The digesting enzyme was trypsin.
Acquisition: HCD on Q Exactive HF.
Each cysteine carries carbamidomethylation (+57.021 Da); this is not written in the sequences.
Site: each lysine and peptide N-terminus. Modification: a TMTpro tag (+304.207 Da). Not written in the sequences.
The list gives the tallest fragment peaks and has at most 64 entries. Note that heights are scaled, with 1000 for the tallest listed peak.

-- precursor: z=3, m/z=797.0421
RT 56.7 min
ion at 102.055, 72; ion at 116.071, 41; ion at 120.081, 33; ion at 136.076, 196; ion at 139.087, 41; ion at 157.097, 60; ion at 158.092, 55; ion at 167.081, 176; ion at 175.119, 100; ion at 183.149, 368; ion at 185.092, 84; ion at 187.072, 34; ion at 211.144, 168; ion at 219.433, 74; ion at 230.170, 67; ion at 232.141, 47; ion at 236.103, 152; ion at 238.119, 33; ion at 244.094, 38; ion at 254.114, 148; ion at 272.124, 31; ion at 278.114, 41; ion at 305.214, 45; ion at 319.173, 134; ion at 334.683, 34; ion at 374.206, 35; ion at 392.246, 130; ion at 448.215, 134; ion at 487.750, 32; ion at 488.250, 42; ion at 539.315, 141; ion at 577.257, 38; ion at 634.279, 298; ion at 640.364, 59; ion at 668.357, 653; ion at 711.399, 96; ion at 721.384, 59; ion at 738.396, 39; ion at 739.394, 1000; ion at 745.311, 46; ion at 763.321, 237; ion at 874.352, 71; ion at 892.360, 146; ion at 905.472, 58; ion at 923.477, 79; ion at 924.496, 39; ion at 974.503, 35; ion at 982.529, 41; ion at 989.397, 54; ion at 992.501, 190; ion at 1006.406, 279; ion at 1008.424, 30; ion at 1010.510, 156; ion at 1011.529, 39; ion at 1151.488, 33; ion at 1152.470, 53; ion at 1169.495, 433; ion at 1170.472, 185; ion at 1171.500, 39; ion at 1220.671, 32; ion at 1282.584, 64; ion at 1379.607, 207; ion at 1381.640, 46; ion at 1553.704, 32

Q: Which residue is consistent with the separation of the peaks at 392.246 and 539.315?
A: It works out to 147.069, which fits phenylalanine (F) (residue mass 147.068).

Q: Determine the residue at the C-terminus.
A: R, that is, arginine.

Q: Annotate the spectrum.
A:
102.055	imm E
120.081	imm F
136.076	imm Y
157.097	int(PS-CO)
158.092	y1-NH3
167.081	int(PS-H2O)
175.119	y1
183.149	int(PI-CO)
185.092	int(PS)
187.072	int(EG)
211.144	int(PI)
232.141	y2
244.094	int(NE)
254.114	int(PSS-H2O)
272.124	int(PSS)
278.114	int(YN)
305.214	cleaved tag
319.173	y3
374.206	int(PIY)
392.246	b1
448.215	y4
488.250	int(PIYN)
539.315	b2
577.257	y5
634.279	y6
640.364	a3
668.357	b3
711.399	a4
721.384	b4-H2O
739.394	b4
745.311	y7-H2O
763.321	y7
874.352	y8-H2O
892.360	y8
905.472	b6-H2O
923.477	b6
992.501	b7-H2O
1006.406	y9
1010.510	b7
1379.607	y12

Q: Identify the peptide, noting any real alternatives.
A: SFEAPSSPIYNEEGEESGR
ID confidence: confident